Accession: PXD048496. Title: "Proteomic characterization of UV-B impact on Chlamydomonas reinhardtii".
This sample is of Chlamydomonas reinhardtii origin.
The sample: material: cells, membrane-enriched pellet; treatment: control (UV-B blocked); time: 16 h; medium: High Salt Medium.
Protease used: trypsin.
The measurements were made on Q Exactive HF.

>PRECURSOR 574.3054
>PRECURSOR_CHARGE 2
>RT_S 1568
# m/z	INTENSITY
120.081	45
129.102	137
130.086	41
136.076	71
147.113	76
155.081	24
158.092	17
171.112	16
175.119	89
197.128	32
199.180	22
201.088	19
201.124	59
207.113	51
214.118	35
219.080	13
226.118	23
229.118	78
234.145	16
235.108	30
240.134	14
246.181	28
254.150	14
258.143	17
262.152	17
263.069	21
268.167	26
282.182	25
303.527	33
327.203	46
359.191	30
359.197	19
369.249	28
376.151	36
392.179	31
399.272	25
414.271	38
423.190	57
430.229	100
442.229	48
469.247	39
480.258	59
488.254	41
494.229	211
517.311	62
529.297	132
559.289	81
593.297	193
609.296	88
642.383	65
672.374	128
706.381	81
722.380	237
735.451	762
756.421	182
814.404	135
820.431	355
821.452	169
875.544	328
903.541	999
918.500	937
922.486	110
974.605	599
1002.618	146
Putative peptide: LDVNLVAM[+15.9949]EK 99%
Monoisotopic mass: 1146.5955 Da; Error: +0.7 ppm; Share of listed intensity explained: 24%; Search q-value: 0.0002; Protein: Coatomer subunit gamma (CHLRE_06g310750v5, A0A2K3DRN1); Position in protein: 564-573; Species: Chlamydomonas reinhardtii; Stretches of unproven order: L1-D2, M8-E9
Peaks accounted for: y1-H2O (129.10), y1-NH3 (130.09), y1 (147.11), a2 (201.12), b2 (229.12), y2-H2O (258.14), y3-CH4SO (359.19), y3 (423.19), y4-CH4SO (430.23), b4 (442.23), y4 (494.23), y5-CH4SO (529.30), y5 (593.30), y6-CH4SO (642.38), y6 (706.38), y7-CH4SO (756.42), y7 (820.43)